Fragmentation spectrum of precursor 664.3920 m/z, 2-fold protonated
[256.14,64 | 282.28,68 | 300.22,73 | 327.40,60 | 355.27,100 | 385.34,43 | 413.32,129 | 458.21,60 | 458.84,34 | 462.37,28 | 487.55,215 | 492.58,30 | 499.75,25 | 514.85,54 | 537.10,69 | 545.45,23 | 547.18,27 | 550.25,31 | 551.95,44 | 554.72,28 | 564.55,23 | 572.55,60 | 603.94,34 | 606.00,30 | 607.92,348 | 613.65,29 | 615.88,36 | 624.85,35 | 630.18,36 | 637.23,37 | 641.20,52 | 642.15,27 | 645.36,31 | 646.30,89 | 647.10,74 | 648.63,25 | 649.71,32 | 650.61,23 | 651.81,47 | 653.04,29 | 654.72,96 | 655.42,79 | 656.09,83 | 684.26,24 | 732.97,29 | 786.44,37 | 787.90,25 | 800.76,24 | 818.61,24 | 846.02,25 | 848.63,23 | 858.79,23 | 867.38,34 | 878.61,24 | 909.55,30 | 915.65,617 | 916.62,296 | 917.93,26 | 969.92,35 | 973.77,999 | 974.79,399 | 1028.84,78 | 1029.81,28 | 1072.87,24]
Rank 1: LAAVPAM[Oxidation]TVVALR
Reliability: high, 95%
Calculated mass: 1326.7693 Da
Precursor mass error: +0.1 ppm
Bond coverage: 4 of 12
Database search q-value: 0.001
Protein: Large ribosomal subunit protein uL15/eL18 domain-containing protein (SELMODRAFT_181978, D8SRL1)
Position in protein: 91-103
Species: Selaginella moellendorffii
Neutral mass: 1326.769 Da
Fragment matches: 973.77 is y9; 974.79 is y9 isotope; 607.92 is y12 2+; 487.55 is y9 2+; 355.27 is b4; 256.14 is b3; 458.21 is y4

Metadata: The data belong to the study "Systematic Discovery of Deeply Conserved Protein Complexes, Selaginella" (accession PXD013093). Taxonomy: Selaginella moellendorffii. Conditions of this sample: run type: fraction series; material: green tissue; extract: native protein extract, size exclusion chromatography; fraction: SEC fraction 03. Protease for the digest: trypsin. Acquisition was done on Orbitrap Fusion Lumos. Fragment tolerance: 0.5 m/z.